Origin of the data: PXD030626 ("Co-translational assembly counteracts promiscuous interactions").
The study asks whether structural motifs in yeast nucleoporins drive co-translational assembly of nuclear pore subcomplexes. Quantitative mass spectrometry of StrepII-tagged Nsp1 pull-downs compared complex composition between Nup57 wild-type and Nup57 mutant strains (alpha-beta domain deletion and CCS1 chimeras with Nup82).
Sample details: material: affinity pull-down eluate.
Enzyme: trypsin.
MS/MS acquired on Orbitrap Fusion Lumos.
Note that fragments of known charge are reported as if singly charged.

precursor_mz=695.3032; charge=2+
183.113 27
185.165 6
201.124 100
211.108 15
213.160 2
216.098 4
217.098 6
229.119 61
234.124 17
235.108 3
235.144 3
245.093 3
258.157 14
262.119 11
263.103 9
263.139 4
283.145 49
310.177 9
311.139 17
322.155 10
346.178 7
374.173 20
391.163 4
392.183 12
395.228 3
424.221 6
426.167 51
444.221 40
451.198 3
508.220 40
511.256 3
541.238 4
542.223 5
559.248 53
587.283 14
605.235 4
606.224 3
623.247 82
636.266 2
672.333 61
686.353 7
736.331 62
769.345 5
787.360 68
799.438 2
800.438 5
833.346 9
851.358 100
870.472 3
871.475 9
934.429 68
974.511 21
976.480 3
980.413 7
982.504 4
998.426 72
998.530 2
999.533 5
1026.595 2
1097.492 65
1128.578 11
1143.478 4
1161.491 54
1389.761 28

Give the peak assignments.
322.16 → y2 +M[Oxidation]R
451.20 → y3 +E
508.22 → y4 +G
623.25 → y5 +N[Deamidated]
736.33 → y6 +L
851.36 → y7 +D
998.43 → y8 +F
1161.49 → y9 +Y
229.12 → b2 +EV
392.18 → b3 +Y
258.16 → y2-64
444.22 → y4-64
559.25 → y5-64
605.24 → y5-18
606.22 → y5-17
672.33 → y6-64
787.36 → y7-64
833.35 → y7-18
934.43 → y8-64
980.41 → y8-18
1097.49 → y9-64
1143.48 → y9-18
211.11 → b2-18
374.17 → b3-18
636.27 → b5-18
201.12 → a2
235.11 → internal-FD-28
235.14 → internal-VY-28
263.10 → internal-FD
263.14 → internal-VY
283.15 → internal-YF-28
311.14 → internal-YF
426.17 → internal-YFD

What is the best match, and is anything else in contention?
EVYFDLN[Deamidated]GEM[Oxidation]R - 99%

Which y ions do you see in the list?
y2, y3, y4, y5, y6, y7, y8 and y9.